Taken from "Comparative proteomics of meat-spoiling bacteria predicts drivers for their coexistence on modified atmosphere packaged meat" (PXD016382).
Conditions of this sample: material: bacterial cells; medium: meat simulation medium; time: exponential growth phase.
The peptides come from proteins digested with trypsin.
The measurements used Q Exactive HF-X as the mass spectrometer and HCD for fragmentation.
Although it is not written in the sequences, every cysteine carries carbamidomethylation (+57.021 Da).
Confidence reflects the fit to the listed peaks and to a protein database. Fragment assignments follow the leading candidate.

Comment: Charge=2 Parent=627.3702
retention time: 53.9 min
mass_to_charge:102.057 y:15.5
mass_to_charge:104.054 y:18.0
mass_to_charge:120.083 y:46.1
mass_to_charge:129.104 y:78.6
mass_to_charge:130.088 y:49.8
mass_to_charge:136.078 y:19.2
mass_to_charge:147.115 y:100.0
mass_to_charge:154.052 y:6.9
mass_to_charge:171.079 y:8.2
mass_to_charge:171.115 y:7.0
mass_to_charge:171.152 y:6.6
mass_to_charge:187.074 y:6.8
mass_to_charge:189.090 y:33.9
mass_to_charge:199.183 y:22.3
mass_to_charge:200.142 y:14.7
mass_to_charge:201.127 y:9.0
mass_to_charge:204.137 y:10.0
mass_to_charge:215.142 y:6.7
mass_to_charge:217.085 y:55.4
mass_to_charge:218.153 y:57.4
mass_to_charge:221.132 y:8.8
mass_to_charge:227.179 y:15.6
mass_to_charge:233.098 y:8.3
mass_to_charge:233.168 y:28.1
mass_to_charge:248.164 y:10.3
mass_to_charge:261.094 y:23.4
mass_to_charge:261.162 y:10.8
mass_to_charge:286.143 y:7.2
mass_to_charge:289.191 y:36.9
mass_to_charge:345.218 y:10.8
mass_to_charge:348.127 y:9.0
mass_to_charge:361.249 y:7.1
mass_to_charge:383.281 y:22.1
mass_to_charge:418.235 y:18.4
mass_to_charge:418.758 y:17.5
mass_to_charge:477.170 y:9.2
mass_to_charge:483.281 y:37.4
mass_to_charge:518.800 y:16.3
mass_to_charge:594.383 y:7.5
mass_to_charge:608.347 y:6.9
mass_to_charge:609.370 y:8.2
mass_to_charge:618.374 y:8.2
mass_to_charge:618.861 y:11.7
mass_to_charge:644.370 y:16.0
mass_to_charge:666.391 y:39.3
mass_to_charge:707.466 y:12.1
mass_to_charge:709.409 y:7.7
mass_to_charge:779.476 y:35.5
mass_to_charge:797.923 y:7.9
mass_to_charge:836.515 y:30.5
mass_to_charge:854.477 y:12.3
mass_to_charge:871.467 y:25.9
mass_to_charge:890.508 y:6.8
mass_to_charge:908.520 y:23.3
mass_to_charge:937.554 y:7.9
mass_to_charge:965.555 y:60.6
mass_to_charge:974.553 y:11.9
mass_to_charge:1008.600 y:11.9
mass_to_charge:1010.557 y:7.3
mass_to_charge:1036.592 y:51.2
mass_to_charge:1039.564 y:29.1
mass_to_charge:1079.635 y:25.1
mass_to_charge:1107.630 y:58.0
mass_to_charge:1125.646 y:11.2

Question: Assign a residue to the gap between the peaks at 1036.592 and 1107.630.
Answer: The peaks are 71.038 apart, matching alanine (A) with residue mass 71.037.

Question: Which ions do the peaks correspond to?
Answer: 147.115 -> y1, 129.104 -> y1-H2O, 965.555 -> b8, 1107.630 -> b10, 218.153 -> y2, 1036.592 -> b9, 130.088 -> y1-NH3, 483.281 -> b8++, 289.191 -> y3, 836.515 -> b7, 871.467 -> y8, 1079.635 -> a10, 199.183 -> a2, 383.281 -> b3, 418.235 -> y4, 418.758 -> b7++, 518.800 -> b9++, 227.179 -> b2, 102.057 -> Imm-E, 200.142 -> y2-H2O, 707.466 -> b6, 1008.600 -> a9, 618.861 -> precursor-NH3++, 201.127 -> y2-NH3, 937.554 -> a8, 594.383 -> b5

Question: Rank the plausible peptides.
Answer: IIRPNIEEAAK
Confidence: 99%
Could also be: none found